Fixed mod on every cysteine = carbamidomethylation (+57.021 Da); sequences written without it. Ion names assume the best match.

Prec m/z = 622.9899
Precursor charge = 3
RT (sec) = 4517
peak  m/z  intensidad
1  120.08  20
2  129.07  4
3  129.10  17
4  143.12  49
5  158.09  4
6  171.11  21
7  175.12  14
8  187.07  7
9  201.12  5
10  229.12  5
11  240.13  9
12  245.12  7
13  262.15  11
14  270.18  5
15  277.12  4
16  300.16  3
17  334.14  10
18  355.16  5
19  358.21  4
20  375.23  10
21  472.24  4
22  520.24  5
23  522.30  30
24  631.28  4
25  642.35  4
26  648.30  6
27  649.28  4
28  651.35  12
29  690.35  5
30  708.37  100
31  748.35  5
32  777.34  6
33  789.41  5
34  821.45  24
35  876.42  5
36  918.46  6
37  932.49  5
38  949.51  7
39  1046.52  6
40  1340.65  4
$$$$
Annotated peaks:
y1 175.12
y2 262.15
y3 375.23
y4 522.30
y5 651.35
y6 708.37
y7 821.45
y8 949.51
y11 1340.65
b2 171.11
b3 270.18
b6 642.35
b7 789.41
b8 918.46
b9 1046.52
y1-17 158.09
y2-17 245.12
y3-17 358.21
y6-18 690.35
y8-17 932.49
a2 143.12
internal GE 187.07
internal LS 201.12
internal VE 229.12
internal FE 277.12
internal IGE 300.16
internal GEF 334.14
internal VEKD 472.24
internal EKDF 520.24
Imm-F 120.08
Likeliest peptide: GLVEKDFEQIGEFLSR
Chance of being right: 0.99
Close rivals: nothing close
Modifications: none | Elemental formula: C84H131N21O27 | Precursor mass error: -2.4 ppm | Bond coverage: 13 of 15 | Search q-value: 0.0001 | Measured neutral mass: 1865.948 Da | Order not fixed by the main ion series: G1-L2, E4-K5

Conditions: The sample originates from Arabidopsis thaliana. The sample: material: seedlings; time: 10 days growth; medium: liquid half-strength Murashige and Skoog with 1% sucrose; extract: microsomal fraction, anti-GFP immunoprecipitation. For digestion, trypsin was used. Instrument: Q Exactive HF, HCD.